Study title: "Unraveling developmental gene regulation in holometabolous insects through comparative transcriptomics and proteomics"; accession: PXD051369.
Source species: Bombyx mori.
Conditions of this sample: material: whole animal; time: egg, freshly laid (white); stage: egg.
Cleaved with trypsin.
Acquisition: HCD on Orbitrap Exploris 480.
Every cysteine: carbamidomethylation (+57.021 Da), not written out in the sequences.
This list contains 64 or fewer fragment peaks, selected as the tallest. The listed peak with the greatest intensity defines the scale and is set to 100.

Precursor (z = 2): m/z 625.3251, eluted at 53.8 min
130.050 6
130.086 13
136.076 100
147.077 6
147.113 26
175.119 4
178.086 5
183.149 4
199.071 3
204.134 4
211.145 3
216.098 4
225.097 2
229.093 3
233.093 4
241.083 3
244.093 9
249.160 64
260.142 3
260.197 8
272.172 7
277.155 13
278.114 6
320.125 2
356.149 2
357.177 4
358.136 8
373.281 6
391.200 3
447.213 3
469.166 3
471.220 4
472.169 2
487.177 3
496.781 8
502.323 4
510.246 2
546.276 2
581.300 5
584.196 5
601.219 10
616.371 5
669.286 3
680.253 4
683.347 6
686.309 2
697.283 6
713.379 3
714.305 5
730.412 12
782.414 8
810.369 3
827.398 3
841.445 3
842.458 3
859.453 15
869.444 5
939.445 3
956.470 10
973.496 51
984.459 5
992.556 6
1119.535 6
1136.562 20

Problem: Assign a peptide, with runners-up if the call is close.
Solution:
#1 IYNENNELIK (confident, 99%)

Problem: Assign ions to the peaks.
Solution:
147.113 → y1
260.197 → y2
373.281 → y3
502.323 → y4
616.371 → y5
730.412 → y6
859.453 → y7
973.496 → y8
1136.562 → y9
277.155 → b2
391.200 → b3
130.086 → y1-NH3
713.379 → y6-NH3
841.445 → y7-H2O
956.470 → y8-NH3
1119.535 → y9-NH3
249.160 → a2
216.098 → internal NE-CO
229.093 → internal NN
244.093 → internal NE
278.114 → internal YN
357.177 → internal NEL
358.136 → internal NEN
471.220 → internal NNEL
487.177 → internal ENNE
136.076 → imm(Y)